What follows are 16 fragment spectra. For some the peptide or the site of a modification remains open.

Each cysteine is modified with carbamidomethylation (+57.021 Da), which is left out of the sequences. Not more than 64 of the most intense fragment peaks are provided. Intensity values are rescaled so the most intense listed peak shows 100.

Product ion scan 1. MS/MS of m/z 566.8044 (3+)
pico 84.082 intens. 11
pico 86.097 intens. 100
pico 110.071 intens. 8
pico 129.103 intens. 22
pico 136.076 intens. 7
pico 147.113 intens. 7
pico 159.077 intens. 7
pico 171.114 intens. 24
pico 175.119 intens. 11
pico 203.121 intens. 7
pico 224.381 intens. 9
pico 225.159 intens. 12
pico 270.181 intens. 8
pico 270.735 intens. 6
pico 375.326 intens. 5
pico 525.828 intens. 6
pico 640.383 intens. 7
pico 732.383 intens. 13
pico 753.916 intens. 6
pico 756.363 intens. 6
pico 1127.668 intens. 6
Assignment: not identified

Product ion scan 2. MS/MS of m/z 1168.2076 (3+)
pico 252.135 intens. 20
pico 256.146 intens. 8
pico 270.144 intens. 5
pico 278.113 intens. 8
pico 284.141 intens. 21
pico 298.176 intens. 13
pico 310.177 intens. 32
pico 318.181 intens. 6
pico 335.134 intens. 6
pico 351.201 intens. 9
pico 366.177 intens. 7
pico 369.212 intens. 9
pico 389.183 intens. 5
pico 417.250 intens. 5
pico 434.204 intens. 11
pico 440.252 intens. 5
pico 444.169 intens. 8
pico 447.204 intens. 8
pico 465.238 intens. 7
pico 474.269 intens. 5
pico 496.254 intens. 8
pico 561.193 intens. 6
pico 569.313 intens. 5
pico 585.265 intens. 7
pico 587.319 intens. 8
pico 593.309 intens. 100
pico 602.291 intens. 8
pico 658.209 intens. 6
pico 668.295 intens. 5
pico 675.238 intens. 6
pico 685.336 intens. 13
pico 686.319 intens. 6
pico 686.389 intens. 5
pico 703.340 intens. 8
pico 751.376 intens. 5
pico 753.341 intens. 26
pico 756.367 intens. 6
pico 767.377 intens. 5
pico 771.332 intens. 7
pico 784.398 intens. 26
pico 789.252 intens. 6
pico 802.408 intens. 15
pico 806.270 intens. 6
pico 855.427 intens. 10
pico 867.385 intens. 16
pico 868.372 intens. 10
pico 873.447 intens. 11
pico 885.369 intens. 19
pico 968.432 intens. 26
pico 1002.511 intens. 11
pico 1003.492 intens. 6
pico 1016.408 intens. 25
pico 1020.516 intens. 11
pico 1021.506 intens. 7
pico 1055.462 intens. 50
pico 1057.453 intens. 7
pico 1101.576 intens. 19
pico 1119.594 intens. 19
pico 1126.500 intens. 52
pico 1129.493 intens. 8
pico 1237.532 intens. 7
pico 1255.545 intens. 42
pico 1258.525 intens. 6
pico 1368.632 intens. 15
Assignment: unassigned

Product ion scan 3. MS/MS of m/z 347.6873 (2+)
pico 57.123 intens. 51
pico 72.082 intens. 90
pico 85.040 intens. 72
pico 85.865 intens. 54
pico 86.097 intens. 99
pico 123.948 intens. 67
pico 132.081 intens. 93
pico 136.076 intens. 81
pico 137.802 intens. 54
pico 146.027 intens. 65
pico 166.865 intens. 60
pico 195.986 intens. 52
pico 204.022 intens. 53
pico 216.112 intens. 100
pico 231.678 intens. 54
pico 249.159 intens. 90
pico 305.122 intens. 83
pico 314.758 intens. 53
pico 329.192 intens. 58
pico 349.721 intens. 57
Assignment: unassigned

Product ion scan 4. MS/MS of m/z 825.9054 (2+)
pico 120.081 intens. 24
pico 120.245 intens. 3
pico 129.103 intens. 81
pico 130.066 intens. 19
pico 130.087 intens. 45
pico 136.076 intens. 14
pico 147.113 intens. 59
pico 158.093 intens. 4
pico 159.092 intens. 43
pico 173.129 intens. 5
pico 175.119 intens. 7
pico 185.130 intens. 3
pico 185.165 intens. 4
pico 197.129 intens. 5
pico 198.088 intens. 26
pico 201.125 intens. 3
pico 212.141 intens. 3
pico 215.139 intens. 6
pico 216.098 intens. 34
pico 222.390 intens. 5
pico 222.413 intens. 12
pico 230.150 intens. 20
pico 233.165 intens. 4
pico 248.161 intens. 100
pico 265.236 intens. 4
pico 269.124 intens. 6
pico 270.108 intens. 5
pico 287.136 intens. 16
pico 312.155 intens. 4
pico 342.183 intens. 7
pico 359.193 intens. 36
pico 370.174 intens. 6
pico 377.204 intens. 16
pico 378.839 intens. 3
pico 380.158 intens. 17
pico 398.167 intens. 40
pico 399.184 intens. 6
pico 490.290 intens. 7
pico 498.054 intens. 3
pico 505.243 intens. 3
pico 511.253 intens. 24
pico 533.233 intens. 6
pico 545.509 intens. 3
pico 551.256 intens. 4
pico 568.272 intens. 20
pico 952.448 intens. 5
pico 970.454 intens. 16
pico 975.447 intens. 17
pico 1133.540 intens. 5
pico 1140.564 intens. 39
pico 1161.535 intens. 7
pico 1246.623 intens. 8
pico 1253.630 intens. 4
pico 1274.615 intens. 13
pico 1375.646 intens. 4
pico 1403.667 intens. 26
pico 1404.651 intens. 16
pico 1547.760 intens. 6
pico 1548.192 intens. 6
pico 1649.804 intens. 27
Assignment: unassigned

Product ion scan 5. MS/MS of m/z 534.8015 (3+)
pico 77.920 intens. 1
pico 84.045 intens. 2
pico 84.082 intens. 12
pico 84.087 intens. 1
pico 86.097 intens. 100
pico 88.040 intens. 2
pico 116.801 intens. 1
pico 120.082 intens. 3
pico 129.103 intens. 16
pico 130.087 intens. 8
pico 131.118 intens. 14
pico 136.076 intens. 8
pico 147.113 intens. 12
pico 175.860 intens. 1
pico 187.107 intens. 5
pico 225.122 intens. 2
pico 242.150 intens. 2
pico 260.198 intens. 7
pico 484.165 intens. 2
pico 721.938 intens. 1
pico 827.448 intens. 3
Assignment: no peptide assigned

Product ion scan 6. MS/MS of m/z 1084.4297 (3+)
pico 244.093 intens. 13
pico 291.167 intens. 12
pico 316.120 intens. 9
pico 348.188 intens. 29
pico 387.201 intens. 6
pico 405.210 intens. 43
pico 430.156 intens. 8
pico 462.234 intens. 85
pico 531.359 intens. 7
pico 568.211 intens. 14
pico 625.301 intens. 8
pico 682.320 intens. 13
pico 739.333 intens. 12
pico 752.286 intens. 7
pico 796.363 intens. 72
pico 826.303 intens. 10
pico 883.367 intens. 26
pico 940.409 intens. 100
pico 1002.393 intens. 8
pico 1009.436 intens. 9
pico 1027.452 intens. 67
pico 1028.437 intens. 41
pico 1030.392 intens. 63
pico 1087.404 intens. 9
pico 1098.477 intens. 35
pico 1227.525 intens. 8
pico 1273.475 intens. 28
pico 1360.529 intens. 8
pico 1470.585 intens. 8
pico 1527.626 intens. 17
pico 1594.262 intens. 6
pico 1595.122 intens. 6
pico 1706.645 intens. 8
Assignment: no peptide assigned

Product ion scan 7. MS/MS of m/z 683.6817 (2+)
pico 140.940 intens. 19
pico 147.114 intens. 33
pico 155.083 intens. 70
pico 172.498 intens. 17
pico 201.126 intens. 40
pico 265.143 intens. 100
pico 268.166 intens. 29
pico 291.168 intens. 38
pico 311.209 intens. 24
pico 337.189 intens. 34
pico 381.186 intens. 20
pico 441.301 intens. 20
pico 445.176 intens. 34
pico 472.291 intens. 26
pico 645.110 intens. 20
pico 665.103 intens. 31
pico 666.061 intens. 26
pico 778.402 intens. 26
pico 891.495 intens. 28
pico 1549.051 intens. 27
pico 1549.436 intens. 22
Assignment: no confident match

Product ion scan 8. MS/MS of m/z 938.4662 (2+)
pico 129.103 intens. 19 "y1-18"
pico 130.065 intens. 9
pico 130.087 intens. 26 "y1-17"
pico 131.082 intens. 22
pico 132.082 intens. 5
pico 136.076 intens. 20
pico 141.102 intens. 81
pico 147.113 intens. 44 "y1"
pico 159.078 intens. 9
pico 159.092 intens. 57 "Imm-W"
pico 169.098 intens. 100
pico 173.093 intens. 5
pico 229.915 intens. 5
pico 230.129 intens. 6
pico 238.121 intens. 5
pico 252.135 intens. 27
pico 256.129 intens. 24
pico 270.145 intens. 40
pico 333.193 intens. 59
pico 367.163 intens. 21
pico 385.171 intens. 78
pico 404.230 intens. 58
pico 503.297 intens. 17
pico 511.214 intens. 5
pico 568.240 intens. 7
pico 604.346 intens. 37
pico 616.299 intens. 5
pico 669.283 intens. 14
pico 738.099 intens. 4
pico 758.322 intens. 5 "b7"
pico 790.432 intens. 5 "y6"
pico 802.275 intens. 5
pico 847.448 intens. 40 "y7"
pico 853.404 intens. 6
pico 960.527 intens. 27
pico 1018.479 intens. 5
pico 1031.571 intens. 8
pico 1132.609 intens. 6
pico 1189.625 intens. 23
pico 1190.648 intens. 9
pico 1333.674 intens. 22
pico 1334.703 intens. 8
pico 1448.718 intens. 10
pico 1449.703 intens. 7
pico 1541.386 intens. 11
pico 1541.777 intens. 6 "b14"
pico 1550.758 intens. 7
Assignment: EVVEGEDGITGLWRGMK, likely

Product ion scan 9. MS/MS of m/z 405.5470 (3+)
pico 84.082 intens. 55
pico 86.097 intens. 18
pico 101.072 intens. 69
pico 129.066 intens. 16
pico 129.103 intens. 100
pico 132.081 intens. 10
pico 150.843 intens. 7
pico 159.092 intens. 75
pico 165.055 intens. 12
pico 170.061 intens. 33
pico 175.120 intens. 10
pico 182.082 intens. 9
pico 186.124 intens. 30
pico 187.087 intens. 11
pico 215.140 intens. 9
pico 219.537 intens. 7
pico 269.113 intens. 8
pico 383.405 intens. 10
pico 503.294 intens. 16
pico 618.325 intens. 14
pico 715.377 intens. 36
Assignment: no reliable match

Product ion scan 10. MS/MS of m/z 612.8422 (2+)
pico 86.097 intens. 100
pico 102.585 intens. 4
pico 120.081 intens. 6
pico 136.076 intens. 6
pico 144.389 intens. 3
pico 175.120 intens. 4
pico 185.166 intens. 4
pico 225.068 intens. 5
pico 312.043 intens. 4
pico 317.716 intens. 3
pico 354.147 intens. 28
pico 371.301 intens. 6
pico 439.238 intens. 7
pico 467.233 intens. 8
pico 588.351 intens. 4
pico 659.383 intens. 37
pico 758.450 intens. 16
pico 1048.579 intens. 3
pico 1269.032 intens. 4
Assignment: unassigned

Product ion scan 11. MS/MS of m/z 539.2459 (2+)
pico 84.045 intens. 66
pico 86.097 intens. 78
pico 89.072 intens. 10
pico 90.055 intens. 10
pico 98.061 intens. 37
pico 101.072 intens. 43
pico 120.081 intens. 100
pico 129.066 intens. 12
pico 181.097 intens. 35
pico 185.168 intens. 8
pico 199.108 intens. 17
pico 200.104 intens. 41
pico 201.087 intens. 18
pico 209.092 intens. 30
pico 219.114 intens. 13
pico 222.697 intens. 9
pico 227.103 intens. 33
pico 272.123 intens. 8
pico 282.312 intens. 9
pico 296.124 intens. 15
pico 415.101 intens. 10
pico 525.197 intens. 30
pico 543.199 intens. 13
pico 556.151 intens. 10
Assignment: unassigned

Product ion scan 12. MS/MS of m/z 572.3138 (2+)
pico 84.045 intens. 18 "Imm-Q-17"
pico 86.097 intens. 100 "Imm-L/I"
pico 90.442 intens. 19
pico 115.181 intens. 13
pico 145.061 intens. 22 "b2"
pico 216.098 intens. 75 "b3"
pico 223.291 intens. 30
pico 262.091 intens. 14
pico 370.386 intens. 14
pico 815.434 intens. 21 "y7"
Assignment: SGALPGTVQWK, likely

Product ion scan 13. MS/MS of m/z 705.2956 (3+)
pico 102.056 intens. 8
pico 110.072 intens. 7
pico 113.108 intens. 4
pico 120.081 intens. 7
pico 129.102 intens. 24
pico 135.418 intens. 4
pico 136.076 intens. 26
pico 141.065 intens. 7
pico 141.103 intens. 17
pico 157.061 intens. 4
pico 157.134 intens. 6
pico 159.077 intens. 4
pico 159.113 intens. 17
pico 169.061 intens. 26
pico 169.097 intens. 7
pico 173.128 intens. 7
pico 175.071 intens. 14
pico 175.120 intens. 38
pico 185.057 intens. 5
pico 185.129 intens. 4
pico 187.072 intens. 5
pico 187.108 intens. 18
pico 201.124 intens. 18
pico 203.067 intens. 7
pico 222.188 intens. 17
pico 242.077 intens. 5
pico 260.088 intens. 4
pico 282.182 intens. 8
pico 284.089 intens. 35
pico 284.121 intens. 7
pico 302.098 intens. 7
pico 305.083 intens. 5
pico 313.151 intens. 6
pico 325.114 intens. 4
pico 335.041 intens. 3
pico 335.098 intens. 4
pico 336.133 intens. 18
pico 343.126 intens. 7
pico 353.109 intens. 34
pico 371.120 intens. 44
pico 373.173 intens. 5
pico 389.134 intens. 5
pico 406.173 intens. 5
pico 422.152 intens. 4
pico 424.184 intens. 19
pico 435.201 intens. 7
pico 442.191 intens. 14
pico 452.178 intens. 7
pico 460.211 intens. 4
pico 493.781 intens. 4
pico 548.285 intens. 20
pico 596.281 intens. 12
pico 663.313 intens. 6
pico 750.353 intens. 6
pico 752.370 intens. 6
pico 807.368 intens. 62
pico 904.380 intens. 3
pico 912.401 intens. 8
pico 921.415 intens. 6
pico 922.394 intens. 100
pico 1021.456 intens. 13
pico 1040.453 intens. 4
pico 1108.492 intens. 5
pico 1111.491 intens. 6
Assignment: unknown

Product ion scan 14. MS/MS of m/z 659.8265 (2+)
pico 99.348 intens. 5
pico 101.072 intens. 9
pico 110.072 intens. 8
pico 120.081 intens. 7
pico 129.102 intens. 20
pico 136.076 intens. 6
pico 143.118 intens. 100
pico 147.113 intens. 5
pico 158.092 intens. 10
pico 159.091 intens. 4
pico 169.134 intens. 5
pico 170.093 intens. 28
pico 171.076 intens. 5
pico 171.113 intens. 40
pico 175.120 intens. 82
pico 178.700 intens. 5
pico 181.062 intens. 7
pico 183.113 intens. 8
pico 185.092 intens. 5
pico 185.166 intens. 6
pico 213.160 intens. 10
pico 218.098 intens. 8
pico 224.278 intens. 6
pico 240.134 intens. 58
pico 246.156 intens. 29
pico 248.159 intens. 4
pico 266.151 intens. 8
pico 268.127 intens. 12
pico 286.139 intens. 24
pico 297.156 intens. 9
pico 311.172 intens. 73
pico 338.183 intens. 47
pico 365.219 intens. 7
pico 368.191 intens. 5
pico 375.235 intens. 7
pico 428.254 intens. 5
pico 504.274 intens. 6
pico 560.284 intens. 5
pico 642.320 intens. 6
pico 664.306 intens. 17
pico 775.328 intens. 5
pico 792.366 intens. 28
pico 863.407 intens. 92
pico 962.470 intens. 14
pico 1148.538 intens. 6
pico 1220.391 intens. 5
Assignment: unknown

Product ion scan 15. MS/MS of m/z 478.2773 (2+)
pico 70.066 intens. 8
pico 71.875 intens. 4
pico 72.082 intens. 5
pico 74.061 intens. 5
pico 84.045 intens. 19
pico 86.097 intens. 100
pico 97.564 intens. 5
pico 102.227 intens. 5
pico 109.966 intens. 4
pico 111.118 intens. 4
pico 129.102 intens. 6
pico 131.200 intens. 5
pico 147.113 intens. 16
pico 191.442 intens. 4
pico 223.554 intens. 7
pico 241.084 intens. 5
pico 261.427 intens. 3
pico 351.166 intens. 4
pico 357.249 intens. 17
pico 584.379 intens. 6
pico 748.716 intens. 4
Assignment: not identified

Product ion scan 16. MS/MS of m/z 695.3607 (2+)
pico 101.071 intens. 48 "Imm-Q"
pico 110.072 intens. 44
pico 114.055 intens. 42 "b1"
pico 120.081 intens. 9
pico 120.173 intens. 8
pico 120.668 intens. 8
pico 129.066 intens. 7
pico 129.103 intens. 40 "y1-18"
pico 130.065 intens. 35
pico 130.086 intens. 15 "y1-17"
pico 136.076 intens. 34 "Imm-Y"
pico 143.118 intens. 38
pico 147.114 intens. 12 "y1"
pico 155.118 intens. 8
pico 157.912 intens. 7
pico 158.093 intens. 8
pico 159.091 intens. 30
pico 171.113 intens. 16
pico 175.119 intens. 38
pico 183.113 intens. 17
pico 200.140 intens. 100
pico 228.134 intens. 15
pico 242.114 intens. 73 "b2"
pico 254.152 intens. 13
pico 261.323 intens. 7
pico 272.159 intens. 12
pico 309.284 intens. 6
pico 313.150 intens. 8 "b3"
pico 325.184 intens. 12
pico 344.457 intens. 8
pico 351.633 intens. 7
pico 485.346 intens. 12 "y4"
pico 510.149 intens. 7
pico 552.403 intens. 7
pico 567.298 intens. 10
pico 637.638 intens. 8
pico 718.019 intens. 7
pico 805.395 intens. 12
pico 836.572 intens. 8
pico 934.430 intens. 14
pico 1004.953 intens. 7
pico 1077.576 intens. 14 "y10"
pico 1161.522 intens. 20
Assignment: [+42.0106]-AQAGGSYNNPLKK, possible

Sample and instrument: Material from Sordaria macrospora was analysed. Proximity labeling (BioID) with a smaller miniTurboID biotin ligase was tested in the filamentous fungus Sordaria macrospora, using the STRIPAK interactor SCI1 as bait. Strains expressing SCI1-TurboID, SCI1-miniTurboID (complementing a sci1 deletion) or free TurboID (control) were grown in three biological replicates, and biotinylated proteins were enriched and identified by label-free LC-MS. Peptides were produced with trypsin as the protease. Instrument used: Q Exactive HF. Where isotope peaks gave a fragment's charge, it was converted to its singly charged m/z.